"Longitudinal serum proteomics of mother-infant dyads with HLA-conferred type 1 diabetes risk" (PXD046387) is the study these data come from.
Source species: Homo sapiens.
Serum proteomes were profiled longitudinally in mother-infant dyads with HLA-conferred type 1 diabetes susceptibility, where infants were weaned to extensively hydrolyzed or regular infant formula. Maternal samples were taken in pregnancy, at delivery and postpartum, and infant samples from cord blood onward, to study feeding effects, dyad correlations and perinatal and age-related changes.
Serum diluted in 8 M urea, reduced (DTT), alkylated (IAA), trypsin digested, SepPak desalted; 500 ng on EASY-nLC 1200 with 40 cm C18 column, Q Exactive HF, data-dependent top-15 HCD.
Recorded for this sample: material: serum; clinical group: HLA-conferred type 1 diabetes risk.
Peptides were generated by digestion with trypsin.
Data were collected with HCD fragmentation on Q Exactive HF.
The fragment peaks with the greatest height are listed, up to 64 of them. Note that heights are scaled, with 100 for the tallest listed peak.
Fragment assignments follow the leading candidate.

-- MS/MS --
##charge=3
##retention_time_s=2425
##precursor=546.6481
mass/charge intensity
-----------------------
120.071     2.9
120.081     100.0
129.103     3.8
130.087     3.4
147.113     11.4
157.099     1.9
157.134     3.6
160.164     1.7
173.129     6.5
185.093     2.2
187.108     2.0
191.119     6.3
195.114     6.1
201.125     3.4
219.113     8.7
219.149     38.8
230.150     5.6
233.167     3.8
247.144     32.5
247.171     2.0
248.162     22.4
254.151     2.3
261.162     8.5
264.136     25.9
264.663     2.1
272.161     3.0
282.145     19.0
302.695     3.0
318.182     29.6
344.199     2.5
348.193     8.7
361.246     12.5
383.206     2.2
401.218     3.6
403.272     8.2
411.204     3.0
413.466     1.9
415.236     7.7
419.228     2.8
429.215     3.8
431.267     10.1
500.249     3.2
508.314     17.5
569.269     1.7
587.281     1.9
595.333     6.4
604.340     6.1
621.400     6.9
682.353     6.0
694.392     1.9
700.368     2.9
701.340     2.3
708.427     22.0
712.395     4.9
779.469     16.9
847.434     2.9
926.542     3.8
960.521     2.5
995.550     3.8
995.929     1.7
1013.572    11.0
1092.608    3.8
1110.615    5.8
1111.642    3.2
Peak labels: immonium F 120.08, y_1-H2O 129.10, y_1-NH3 130.09, y_1 147.11, int PS-CO 157.10, int SI-CO 173.13, int PS 185.09, int FA-CO 191.12, int PP 195.11, int SI 201.13, int FA 219.11, a_2 219.15, y_2-H2O 230.15, int IF-CO 233.17, b_2 247.14, y_2 248.16, int ASI-H2O 254.15, int IF 261.16, int PPS-H2O 264.14, int ASI 272.16, int PPS 282.15, b_3 318.18, int SIF 348.19, y_3 361.25, a_4 403.27, int FASI 419.23, int PPSF 429.22, b_4 431.27, int PPSFA 500.25, y_4 508.31, int PPSFAS 587.28, y_11-H2O^2+ 595.33, y_11^2+ 604.34, y_5 621.40, b_7-H2O 694.39, y_6 708.43, b_7 712.40, y_7 779.47, y_8 926.54, y_9-H2O 995.55, y_9 1013.57, y_10-H2O 1092.61, y_10 1110.62
Matches:
1. VFAIPPSFASIFLTK | high
Modified residues: none | Mass error: -0.2 ppm | Bonds covered: 13 of 14 | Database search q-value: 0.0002 | Order not fixed by the main ion series: V1-F2